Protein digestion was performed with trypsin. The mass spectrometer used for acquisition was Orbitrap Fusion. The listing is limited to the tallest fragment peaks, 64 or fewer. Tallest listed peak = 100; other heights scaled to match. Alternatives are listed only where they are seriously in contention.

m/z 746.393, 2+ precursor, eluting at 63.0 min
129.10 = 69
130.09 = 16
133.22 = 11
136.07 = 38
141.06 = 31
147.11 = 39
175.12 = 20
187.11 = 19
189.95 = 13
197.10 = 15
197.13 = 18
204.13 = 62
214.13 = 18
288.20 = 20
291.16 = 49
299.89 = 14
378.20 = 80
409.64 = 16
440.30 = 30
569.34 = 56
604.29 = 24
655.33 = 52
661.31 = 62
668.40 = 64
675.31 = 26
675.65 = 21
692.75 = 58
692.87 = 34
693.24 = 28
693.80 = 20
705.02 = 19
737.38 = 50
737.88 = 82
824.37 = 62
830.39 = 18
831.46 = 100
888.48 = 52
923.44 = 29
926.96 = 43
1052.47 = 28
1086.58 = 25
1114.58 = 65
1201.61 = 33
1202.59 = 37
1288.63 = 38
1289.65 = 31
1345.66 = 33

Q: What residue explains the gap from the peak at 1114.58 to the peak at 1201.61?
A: Between the peaks lies a gap of 87.03, matching serine (S), for which the residue mass is 87.03.

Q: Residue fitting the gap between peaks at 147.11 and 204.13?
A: Observed 57.02, residue mass 57.02, matched to glycine (G).

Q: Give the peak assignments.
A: 147.11 y1 | 204.13 y2 | 291.16 y3 | 378.20 y4 | 604.29 y6 | 661.31 y7 | 824.37 y8 | 923.44 y9 | 1052.47 y10 | 214.13 b2 | 440.30 b4 | 569.34 b5 | 668.40 b6 | 831.46 b7 | 888.48 b8 | 1114.58 b10 | 1201.61 b11 | 1288.63 b12 | 1345.66 b13 | 129.10 y1-H2O | 130.09 y1-NH3 | 187.11 y2-NH3 | 197.10 b2-NH3 | 1086.58 a10 | 737.38 prec-H2O++ | 737.88 prec-NH3++ | 136.07 Y immonium

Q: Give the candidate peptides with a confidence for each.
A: GRIIEVYGPESSGK
P(correct): 0.99
Other possibilities: none in contention

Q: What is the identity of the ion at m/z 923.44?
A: The m/z 923.44 peak is y9, meaning the last 9 residues (VYGPESSGK), charge 1+.

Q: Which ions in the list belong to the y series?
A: y1, y2, y3, y4, y6, y7, y8, y9 and y10.

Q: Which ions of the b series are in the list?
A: b2, b4, b5, b6, b7, b8, b10, b11, b12 and b13.